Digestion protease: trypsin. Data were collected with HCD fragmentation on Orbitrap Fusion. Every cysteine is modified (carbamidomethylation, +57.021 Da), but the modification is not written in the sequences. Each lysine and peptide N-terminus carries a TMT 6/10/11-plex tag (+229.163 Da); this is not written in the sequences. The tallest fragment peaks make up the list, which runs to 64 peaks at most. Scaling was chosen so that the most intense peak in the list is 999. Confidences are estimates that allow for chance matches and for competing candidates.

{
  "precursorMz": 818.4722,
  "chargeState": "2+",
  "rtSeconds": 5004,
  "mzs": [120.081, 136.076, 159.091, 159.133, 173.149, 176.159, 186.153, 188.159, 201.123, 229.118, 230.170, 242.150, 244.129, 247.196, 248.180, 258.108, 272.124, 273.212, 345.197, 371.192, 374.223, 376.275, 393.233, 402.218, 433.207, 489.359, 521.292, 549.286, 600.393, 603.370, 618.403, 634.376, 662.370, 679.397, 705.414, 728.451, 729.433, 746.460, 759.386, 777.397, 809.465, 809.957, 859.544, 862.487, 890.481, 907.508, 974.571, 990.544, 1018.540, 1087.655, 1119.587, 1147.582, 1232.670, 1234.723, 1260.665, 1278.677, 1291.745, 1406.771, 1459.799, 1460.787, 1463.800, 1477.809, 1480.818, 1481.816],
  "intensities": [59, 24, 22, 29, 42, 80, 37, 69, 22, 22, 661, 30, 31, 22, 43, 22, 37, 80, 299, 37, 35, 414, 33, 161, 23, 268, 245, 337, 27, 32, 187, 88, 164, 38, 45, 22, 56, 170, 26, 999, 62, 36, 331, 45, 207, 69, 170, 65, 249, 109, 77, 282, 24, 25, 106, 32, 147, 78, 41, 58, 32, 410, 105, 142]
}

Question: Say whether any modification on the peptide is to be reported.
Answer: Negative.

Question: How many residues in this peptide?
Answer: 10 residues in total.

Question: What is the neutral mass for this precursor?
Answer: It comes to 1634.930 Da, via (m/z − 1.00728) × 2.

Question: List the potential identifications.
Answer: {"DGFLDLQELK": "99%"}

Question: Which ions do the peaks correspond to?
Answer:
376.28 y1
489.36 y2
618.40 y3
746.46 y4
859.54 y5
974.57 y6
1087.66 y7
1234.72 y8
1291.75 y9
345.20 b1
402.22 b2
549.29 b3
662.37 b4
777.40 b5
890.48 b6
1018.54 b7
1147.58 b8
1260.67 b9
600.39 y3-H2O
728.45 y4-H2O
729.43 y4-NH3
759.39 b5-H2O
374.22 a2
521.29 a3
634.38 a4
862.49 a6
990.54 a7
1119.59 a8
1232.67 a9
809.47 p-H2O²⁺
809.96 p-NH3²⁺
201.12 int. LD-CO
229.12 int. LD
242.15 int. LQ
258.11 int. QE
371.19 int. LQE
433.21 int. GFLD
120.08 F immonium
230.17 whole tag

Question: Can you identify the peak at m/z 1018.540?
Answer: You are looking at b7 at m/z 1018.540, which corresponds to the first 7 residues (DGFLDLQ), charge 1+.

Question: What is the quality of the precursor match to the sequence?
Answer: With a calculated m/z of 818.4715, the error comes to +0.8 ppm.

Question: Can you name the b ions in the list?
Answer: b1, b2, b3, b4, b5, b6, b7, b8 and b9.

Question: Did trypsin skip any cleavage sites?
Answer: It has none.